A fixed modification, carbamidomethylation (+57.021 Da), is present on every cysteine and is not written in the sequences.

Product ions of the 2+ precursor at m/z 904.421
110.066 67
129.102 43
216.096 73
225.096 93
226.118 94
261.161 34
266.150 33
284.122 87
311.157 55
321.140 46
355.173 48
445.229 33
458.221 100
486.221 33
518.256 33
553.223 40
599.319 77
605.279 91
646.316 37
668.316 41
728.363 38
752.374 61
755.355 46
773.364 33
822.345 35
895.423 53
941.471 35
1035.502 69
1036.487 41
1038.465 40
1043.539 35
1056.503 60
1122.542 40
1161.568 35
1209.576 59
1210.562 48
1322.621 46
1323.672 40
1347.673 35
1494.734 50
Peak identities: y1-H2O at 129.102, b2 at 225.096, y2 at 261.161, internal PAD at 284.122, y4 at 518.256, y5 at 605.279, b7-H2O at 668.316, b8-H2O at 755.355, b8 at 773.364, b16-H2O 2+ at 822.345, precursor-H2O 2+ at 895.423, b11-H2O at 1038.465, y12 at 1322.621
Possible identities:
  HSGGFLSSPADFSQENK - very likely, 90%
Modified residues: none
Organism: Homo sapiens
Observed mass: 1806.827 Da
Order taken from the database: H1-S2, G3-F5, L6-S8, P9-F12, Q14-E15, N16-K17

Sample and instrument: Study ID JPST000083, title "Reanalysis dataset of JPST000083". In terms of species, the sample is from Homo sapiens. The sample: strain: 414C2 induced pluripotent stem cell line; material: cells. Cleaved with trypsin. Mass spectrometer used: TripleTOF 5600.